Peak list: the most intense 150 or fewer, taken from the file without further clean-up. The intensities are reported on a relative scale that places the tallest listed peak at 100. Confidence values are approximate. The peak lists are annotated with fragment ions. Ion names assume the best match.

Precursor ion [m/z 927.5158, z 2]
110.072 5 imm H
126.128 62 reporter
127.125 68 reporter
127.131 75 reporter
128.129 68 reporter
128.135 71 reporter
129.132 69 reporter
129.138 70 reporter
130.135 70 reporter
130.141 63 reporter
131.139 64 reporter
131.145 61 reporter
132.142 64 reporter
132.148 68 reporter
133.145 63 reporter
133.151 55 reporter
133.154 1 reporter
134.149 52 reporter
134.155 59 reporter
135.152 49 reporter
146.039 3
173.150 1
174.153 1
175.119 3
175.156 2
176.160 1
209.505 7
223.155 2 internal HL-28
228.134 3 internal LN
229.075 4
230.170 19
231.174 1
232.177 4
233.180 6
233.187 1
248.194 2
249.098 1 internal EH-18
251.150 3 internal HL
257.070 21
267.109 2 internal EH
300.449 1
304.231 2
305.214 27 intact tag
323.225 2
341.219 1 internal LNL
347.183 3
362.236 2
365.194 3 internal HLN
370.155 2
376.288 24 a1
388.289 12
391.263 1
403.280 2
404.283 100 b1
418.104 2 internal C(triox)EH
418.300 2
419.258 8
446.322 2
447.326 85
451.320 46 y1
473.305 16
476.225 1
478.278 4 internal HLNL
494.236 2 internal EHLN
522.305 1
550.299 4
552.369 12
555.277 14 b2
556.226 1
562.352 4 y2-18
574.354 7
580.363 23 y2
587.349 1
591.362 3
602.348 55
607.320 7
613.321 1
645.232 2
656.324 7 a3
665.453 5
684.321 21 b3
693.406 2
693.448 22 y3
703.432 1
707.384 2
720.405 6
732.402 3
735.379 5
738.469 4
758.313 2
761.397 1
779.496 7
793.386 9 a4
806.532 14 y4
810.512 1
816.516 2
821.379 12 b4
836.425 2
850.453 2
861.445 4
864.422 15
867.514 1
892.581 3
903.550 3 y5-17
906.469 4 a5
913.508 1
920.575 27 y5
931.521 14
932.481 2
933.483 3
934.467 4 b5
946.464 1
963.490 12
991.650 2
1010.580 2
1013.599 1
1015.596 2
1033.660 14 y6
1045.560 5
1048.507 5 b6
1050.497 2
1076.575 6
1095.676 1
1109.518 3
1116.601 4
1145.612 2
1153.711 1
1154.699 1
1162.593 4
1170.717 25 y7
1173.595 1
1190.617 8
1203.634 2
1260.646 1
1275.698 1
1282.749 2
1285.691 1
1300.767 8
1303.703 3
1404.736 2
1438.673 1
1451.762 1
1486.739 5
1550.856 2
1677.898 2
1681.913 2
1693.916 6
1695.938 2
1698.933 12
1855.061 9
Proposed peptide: (tmtpro)-VC(triox)EHLNLLEK(tmtpro), probability 90%
Molecular formula: C68[13C]14H138N16[15N]4O25S
Matched intensity: 75%
Observed mass: 1853.017 Da

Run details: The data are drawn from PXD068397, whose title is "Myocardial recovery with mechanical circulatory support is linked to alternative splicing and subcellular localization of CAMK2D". Species: Homo sapiens. Digest: trypsin. Data acquired on Q Exactive HF-X. Fragment m/z values are singly charged equivalents where a charge could be assigned, and as recorded otherwise.